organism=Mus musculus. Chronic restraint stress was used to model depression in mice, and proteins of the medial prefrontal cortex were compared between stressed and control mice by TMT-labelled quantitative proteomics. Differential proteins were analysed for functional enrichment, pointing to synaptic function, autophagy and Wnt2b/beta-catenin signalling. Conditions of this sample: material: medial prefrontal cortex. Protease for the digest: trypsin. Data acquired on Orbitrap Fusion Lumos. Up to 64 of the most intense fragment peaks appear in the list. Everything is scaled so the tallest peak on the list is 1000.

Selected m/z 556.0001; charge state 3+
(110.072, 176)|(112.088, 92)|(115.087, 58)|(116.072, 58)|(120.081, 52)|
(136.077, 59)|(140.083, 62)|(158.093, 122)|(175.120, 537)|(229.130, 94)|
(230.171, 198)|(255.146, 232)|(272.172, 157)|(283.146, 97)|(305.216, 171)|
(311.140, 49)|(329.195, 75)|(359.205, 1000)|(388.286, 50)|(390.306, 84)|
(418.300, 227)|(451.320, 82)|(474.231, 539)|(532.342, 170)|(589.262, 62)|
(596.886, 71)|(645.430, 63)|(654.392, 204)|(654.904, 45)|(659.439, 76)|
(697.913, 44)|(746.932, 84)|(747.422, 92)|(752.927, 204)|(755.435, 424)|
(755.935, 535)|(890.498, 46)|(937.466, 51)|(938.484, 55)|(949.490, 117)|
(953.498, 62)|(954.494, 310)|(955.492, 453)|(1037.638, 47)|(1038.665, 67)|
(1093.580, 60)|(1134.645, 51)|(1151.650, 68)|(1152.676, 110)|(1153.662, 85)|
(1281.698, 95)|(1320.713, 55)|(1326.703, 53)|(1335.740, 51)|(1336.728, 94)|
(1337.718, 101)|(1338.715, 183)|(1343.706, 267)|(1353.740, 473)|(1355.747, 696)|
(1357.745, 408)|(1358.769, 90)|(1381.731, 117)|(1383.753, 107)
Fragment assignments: 175.120 (y1) | 272.172 (y2) | 359.205 (y3) | 474.231 (y4) | 589.262 (y5) | 1134.645 (y7) | 418.300 (b1) | 532.342 (b2) | 645.430 (b3) | 596.886 (b5^2) | 654.392 (b6^2) | 697.913 (b7^2) | 158.093 (y1-NH3) | 255.146 (y2-NH3) | 390.306 (a1) | 112.088 (imm. R-NH3) | 305.216 (tag ion)
Possible sequences:
#1 (tmtpro)-INLK(tmtpro)DDSPR, 99%
Formula: C60[13C]14H126N16[15N]4O22 | Error: +4.7 ppm | Bonds covered: 8 of 8 | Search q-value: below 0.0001 | Protein match: Bridge-like lipid transfer protein family member 3B (Bltp3b, A2RSJ4) | Neutral mass: 1664.978 Da